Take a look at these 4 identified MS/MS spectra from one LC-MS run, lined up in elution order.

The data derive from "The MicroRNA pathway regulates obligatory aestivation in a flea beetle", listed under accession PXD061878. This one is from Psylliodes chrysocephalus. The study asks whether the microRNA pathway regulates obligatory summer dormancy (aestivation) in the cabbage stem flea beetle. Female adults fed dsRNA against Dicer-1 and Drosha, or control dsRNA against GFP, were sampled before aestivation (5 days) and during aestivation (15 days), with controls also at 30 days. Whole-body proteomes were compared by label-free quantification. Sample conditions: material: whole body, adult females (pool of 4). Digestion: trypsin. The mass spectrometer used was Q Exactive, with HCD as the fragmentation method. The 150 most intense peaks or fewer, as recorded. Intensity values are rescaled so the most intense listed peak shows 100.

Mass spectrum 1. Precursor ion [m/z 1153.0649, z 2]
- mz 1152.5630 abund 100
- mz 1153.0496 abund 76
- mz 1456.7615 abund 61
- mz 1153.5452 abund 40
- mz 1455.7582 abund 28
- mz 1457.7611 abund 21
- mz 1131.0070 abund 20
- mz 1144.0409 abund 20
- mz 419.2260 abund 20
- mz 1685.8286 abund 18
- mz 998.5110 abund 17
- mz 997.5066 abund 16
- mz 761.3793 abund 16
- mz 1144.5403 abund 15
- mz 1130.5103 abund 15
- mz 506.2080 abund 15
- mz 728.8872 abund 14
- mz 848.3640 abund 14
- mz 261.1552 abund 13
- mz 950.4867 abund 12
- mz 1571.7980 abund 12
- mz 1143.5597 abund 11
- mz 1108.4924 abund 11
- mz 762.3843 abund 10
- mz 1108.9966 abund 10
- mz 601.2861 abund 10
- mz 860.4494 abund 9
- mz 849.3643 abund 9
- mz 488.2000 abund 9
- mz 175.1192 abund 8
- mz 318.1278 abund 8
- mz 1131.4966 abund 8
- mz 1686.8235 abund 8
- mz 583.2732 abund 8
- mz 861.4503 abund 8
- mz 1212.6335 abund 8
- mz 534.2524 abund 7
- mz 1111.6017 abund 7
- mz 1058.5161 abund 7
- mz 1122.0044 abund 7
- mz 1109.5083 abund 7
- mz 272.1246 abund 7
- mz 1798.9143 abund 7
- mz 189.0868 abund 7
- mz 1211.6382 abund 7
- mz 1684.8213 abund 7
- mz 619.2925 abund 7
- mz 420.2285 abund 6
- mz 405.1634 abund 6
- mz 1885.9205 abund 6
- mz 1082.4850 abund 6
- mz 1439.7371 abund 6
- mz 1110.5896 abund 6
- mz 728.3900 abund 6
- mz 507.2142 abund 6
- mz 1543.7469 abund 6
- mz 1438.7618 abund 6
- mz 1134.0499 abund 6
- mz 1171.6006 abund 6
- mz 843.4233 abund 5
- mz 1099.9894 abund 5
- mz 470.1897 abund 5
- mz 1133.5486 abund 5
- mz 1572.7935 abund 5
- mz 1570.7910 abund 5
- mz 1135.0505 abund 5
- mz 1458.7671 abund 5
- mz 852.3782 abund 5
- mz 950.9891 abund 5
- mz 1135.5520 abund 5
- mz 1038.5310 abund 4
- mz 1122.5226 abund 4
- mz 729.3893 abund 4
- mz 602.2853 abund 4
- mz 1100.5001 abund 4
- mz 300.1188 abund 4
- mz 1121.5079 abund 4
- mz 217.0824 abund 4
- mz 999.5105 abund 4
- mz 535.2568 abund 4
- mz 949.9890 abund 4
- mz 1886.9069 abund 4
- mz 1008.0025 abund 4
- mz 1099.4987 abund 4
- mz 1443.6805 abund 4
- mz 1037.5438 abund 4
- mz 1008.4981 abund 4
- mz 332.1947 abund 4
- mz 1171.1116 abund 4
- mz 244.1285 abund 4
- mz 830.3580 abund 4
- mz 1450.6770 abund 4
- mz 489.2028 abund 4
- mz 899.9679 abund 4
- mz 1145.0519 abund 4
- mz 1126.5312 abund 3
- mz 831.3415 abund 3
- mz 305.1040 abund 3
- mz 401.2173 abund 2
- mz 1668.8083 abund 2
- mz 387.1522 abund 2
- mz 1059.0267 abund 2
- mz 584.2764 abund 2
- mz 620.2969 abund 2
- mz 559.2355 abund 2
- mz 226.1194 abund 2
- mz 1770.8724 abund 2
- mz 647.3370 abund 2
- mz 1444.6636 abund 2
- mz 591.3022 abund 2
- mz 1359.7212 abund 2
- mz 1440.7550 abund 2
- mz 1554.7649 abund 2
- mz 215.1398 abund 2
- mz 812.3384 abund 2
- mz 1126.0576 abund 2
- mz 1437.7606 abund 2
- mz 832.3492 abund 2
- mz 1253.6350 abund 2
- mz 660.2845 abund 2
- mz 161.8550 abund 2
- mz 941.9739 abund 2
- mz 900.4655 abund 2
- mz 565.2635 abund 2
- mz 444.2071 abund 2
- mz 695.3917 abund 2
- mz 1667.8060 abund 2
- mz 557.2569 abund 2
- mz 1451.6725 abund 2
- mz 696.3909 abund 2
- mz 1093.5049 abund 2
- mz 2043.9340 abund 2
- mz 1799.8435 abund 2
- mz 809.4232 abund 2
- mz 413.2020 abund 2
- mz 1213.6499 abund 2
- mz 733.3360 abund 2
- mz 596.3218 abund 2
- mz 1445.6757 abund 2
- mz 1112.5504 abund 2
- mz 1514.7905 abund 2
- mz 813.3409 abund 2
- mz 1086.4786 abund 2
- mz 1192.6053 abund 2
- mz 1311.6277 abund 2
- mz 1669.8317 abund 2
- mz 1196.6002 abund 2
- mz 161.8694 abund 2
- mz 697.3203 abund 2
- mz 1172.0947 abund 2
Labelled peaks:
  189.09 b2
  215.14 int. TL
  217.08 int. TD
  244.13 y2-NH3
  261.16 y2
  272.12 b3-H2O
  300.12 int. TTD-H2O
  318.13 int. TTD
  332.19 y3
  387.15 b4-H2O
  401.22 y4-H2O
  405.16 b4
  419.23 y4
  420.23 y4 13C
  444.21 int. DTLN
  488.20 b5-H2O
  489.20 b5-H2O 13C
  506.21 b5
  507.21 b5 13C
  534.25 y5
  535.26 y5 13C
  591.30 a6
  596.32 int. PFTLH
  601.29 b6-H2O
  602.29 b6-H2O 13C
  619.29 b6
  620.30 b6 13C
  647.34 y6
  695.39 int. PFTLHV
  696.39 int. PFTLHV 13C
  728.39 y13++
  728.89 y13++ 13C
  729.39 y13++ 13C2
  733.34 b7
  761.38 y7
  762.38 y7 13C
  830.36 b8-H2O
  831.34 b8-NH3
  832.35 b8-NH3 13C
  843.42 y8-NH3
  848.36 b8
  849.36 b8 13C
  860.45 y8
  861.45 y8 13C
  949.99 y17++
  950.49 y17++ 13C
  950.99 y17++ 13C2
  997.51 y9
  998.51 y9 13C
  999.51 y9 13C2
  1110.59 y10
  1111.60 y10 13C
  1143.56 parent-NH3++
  1211.64 y11
  1212.63 y11 13C
  1437.76 y13-H2O
  1438.76 y13-H2O 13C
  1443.68 b13
  1455.76 y13
  1456.76 y13 13C
  1457.76 y13 13C2
  1458.77 y13 13C3
  1570.79 y14
  1571.80 y14 13C
  1572.79 y14 13C2
  1667.81 y15-NH3
  1668.81 y15-NH3 13C
  1684.82 y15
  1685.83 y15 13C
  1686.82 y15 13C2
Putative peptide: STTDTLNDPFTLHVNLDSANK as its M+2 isotope (99%)
Cleavages seen: 16 of 20 | Stretches of unproven order: S1-T2, T3-D4, P9-F10, N20-K21

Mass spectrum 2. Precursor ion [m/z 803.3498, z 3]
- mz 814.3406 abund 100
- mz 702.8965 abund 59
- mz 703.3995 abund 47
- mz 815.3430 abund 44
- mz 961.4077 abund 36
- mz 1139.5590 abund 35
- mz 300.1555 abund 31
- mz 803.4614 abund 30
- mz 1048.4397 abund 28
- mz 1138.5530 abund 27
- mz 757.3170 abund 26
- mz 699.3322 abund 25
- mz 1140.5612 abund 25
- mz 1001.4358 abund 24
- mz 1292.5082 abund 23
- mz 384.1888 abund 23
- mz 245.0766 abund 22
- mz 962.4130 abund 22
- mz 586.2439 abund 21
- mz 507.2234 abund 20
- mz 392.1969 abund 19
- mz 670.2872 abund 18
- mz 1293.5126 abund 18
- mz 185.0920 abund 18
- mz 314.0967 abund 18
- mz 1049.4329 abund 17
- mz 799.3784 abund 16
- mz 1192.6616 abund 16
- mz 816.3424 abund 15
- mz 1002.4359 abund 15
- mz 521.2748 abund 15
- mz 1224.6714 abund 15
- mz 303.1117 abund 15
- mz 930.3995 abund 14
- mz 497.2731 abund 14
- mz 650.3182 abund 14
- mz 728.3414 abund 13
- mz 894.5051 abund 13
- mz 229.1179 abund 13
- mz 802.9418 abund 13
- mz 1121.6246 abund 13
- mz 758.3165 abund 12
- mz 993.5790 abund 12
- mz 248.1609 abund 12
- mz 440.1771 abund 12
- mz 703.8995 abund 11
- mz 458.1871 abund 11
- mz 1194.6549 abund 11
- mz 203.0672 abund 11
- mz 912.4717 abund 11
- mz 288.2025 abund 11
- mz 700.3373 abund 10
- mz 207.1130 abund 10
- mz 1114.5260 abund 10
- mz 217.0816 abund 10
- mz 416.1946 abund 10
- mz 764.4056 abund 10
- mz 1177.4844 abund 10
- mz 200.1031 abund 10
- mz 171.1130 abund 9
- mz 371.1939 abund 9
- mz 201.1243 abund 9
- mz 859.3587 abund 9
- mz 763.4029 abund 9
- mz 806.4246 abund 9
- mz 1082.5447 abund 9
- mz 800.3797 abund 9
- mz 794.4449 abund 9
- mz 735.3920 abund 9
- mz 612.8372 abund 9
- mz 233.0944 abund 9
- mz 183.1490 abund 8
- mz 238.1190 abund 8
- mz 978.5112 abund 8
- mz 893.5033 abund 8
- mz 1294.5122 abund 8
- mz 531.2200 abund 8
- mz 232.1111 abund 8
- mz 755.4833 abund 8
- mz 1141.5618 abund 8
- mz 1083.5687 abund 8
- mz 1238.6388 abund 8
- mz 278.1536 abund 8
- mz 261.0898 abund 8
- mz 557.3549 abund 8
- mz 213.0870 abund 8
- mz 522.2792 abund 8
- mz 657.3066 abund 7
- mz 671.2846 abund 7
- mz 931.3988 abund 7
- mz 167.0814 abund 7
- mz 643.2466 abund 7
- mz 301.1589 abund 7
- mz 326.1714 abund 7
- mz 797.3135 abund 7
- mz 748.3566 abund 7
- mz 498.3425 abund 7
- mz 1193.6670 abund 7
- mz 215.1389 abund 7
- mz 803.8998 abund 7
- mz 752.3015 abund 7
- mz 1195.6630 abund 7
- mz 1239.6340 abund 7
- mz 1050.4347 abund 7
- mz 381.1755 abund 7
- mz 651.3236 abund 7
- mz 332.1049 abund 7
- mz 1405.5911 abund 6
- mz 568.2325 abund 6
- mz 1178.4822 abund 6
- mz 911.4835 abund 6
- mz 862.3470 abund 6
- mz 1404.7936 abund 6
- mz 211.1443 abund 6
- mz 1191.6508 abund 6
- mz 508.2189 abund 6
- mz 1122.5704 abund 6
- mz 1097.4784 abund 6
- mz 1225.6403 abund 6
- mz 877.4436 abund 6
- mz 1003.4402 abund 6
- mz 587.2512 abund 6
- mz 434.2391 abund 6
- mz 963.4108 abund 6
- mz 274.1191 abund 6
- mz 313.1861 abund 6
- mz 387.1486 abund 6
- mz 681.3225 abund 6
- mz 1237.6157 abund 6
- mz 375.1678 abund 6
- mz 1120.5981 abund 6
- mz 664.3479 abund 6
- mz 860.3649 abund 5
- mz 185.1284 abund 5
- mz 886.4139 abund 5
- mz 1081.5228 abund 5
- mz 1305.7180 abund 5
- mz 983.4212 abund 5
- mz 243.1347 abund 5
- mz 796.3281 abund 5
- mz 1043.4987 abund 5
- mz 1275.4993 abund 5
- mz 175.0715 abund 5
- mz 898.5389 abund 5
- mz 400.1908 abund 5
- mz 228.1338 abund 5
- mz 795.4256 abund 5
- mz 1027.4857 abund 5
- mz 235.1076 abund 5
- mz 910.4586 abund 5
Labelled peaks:
  175.07 a2
  203.07 b2
  278.15 y2
  300.16 int. AID
  301.16 int. AID 13C
  303.11 int. C(+57.02)AA
  313.19 int. AQL
  371.19 int. AAID
  375.17 y3-NH3
  384.19 int. PSAQ
  387.15 b4
  392.20 y3
  416.19 int. LC(+57.02)AA
  440.18 b5-H2O
  458.19 b5
  497.27 int. PSAQL
  507.22 y4
  568.23 b6-H2O
  586.24 b6
  587.25 b6 13C
  657.31 int. PSAQLC(+57.02)
  670.29 y5
  671.28 y5 13C
  681.32 b7-H2O
  699.33 b7
  700.34 b7 13C
  757.32 y6
  758.32 y6 13C
  796.33 y7-H2O
  797.31 y7-NH3
  814.34 y7
  815.34 y7 13C
  816.34 y7 13C2
  859.36 b8
  860.36 b8 13C
  930.40 b9
  931.40 b9 13C
  961.41 y8
  962.41 y8 13C
  963.41 y8 13C2
  983.42 b10-H2O
  1001.44 b10
  1002.44 b10 13C
  1003.44 b10 13C2
  1048.44 y9
  1114.53 b11
  1177.48 y10
  1178.48 y10 13C
  1292.51 y11
  1293.51 y11 13C
  1294.51 y11 13C2
  1405.59 y12
Putative peptide: SDPSAQLC(+57.02)AAIDESFGSYDNMK as its M+2 isotope (99%)
Cleavages seen: 18 of 21 | Stretches of unproven order: S1-D2, P3-S4, M21-K22

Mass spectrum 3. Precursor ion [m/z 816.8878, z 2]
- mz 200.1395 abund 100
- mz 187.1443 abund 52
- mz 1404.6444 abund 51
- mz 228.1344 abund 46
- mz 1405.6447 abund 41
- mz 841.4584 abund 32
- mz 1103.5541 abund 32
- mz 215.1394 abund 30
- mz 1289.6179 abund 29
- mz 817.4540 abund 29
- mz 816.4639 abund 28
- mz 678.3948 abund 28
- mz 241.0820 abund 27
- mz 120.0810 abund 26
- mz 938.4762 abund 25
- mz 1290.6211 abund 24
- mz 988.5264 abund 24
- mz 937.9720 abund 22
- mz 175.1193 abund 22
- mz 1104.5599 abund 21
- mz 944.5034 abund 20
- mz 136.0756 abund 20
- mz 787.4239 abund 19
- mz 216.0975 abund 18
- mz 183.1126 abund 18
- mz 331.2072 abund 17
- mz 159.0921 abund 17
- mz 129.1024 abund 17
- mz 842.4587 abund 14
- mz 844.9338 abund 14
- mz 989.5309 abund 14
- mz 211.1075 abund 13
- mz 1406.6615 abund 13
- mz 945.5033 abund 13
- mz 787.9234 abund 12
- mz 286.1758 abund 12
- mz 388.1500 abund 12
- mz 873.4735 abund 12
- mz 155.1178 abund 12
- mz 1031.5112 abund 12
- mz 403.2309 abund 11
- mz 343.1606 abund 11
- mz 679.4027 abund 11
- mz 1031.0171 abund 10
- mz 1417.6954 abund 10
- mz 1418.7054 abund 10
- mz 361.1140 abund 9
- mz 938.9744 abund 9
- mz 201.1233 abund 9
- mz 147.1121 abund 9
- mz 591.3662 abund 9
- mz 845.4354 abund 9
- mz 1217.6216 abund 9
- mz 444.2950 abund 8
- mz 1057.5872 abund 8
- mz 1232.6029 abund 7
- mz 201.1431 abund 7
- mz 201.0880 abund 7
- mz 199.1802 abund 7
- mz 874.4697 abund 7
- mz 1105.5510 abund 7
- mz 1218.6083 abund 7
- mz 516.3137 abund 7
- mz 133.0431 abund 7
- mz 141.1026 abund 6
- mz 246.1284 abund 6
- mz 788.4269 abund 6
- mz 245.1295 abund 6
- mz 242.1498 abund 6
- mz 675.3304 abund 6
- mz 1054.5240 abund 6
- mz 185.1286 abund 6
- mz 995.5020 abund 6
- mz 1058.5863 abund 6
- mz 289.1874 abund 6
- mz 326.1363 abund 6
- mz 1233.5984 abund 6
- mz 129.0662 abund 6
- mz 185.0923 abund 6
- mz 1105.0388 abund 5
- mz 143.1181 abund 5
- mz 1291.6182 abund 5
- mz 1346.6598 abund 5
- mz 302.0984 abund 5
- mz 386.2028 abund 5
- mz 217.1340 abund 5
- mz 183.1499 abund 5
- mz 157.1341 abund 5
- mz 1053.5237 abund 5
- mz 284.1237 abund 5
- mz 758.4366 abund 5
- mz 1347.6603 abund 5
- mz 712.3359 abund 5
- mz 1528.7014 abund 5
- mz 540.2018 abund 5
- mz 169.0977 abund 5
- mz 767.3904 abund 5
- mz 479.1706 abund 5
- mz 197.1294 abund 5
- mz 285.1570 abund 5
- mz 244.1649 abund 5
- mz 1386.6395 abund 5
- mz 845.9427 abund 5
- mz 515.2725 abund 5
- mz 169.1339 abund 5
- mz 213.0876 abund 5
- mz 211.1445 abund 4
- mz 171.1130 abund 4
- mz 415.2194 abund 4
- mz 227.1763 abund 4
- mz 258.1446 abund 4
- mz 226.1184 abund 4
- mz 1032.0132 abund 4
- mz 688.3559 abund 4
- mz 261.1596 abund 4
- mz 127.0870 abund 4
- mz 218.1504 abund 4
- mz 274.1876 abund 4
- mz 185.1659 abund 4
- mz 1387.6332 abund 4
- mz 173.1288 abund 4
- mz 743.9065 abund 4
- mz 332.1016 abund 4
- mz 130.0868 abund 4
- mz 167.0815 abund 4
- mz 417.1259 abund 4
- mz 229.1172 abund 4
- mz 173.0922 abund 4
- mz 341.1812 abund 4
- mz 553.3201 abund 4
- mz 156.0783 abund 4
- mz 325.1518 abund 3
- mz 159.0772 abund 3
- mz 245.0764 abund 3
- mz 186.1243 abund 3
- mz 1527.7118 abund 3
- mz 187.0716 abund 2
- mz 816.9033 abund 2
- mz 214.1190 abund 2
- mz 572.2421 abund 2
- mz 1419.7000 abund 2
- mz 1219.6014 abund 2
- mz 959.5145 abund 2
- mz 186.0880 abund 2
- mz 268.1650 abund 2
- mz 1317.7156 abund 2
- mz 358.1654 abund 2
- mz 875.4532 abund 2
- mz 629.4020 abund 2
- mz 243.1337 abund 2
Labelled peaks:
  120.08 immonium F
  136.08 immonium Y
  143.12 int. LG-CO
  159.08 int. GE-CO
  171.11 int. LG
  175.12 y1
  187.07 int. GE
  200.14 a2
  201.12 int. LD-CO
  201.14 a2 13C
  211.11 b2-NH3
  228.13 b2
  229.12 int. LD
  245.08 int. ED
  261.16 int. FL
  274.19 y2
  302.10 int. DGE
  325.15 b3-H2O
  326.14 b3-NH3
  331.21 y3
  343.16 b3
  417.13 int. DGED
  444.30 y4
  591.37 y5
  678.39 y6
  679.40 y6 13C
  841.46 y7
  842.46 y7 13C
  988.53 y8
  989.53 y8 13C
  1103.55 y9
  1104.56 y9 13C
  1232.60 y10
  1233.60 y10 13C
  1289.62 y11
  1290.62 y11 13C
  1291.62 y11 13C2
  1386.64 y12-H2O
  1387.63 y12-H2O 13C
  1404.64 y12
  1405.64 y12 13C
Putative peptide: NLDGEDFYSFLGVR as its M+1 isotope (99%)
Cleavages seen: 12 of 13 | Stretches of unproven order: N1-L2

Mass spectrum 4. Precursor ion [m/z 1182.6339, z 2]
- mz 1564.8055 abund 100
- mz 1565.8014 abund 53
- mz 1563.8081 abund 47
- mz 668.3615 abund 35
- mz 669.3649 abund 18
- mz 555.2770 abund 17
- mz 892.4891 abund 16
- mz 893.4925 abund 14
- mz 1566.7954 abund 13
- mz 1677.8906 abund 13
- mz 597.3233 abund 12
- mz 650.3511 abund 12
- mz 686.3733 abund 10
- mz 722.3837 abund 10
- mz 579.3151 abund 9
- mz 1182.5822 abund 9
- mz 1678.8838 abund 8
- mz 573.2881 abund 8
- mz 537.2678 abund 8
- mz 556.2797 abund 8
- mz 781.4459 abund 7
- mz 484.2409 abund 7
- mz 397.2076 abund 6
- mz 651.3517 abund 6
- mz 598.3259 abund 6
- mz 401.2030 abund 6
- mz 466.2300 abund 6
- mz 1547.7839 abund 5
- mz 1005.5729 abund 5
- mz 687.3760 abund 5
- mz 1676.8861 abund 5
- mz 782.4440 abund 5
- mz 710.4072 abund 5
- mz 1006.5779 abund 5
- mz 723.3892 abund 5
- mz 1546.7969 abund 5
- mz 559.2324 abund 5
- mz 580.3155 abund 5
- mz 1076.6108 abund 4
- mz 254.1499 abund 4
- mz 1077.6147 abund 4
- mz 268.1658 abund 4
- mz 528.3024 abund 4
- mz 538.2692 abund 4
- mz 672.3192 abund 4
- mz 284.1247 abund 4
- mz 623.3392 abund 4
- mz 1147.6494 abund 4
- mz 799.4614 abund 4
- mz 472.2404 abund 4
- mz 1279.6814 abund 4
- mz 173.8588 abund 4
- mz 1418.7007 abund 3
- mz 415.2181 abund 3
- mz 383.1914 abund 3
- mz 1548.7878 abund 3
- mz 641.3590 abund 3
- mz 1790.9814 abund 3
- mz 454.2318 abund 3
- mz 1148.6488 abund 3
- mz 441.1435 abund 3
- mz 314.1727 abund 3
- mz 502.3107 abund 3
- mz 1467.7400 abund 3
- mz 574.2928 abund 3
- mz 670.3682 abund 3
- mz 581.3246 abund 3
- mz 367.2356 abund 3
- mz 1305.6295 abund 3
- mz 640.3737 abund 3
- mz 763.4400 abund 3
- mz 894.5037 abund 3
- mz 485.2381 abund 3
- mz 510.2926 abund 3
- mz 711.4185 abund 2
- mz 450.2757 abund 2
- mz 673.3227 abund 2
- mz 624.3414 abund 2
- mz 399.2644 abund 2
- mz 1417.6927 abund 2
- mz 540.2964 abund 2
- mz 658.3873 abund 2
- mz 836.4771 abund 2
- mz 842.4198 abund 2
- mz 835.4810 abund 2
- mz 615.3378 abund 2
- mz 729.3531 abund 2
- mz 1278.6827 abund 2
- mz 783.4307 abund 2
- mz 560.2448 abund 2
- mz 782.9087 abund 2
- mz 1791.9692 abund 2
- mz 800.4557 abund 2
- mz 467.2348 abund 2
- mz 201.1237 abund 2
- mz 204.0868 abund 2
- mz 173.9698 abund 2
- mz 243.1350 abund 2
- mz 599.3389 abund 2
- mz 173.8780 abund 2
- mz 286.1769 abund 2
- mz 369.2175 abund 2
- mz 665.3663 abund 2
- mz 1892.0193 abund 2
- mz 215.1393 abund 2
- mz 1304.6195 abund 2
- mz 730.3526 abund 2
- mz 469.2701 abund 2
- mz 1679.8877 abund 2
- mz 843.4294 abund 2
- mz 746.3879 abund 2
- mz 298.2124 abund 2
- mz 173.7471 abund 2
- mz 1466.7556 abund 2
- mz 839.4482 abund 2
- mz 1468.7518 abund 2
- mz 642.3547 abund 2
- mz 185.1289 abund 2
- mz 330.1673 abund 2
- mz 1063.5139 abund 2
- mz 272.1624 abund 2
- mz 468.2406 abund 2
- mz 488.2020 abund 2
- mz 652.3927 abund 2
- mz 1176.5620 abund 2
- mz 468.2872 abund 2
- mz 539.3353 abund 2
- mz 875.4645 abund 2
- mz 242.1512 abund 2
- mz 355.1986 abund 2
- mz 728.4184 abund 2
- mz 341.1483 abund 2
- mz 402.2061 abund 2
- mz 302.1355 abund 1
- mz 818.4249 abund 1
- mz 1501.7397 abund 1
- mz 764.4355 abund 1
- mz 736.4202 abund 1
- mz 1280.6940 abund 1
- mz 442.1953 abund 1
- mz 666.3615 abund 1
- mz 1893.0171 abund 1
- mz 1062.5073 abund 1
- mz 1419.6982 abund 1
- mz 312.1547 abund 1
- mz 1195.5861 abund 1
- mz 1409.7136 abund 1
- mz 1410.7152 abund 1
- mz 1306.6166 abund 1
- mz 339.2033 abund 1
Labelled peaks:
  242.15 int. AIG
  254.15 b3-H2O
  268.17 int. IPG
  272.16 b3
  284.12 int. EAT-H2O
  286.18 int. ATL
  302.14 int. EAT
  312.15 int. SIE-H2O
  314.17 int. IEA
  330.17 int. SIE
  383.19 b4-H2O
  401.20 b4
  402.21 b4 13C
  415.22 int. IEAT
  454.23 b5-H2O
  472.24 b5
  488.20 int. PGMMA
  555.28 b6-H2O
  556.28 b6-H2O 13C
  573.29 b6
  574.29 b6 13C
  665.37 y5
  668.36 b7-H2O
  669.36 b7-H2O 13C
  670.37 b7-H2O 13C2
  686.37 b7
  687.38 b7 13C
  722.38 y6
  723.39 y6 13C
  781.45 b8-H2O
  782.44 b8-H2O 13C
  799.46 b8
  875.46 y8-NH3
  892.49 y8
  893.49 y8 13C
  894.50 y8 13C2
  1005.57 y9
  1006.58 y9 13C
  1076.61 y10
  1077.61 y10 13C
  1147.65 y11
  1148.65 y11 13C
  1278.68 y12
  1279.68 y12 13C
  1280.69 y12 13C2
  1466.76 y14
  1563.81 y15
  1564.81 y15 13C
  1565.80 y15 13C2
  1566.80 y15 13C3
  1676.89 y16
  1677.89 y16 13C
  1678.88 y16 13C2
  1679.89 y16 13C3
Putative peptide: ASIEATLIPGMMAAIGLGYNQIK as its M+2 isotope (99%)
Cleavages seen: 14 of 22 | Stretches of unproven order: A1-I3, G10-M11, G16-L17, Y19-K23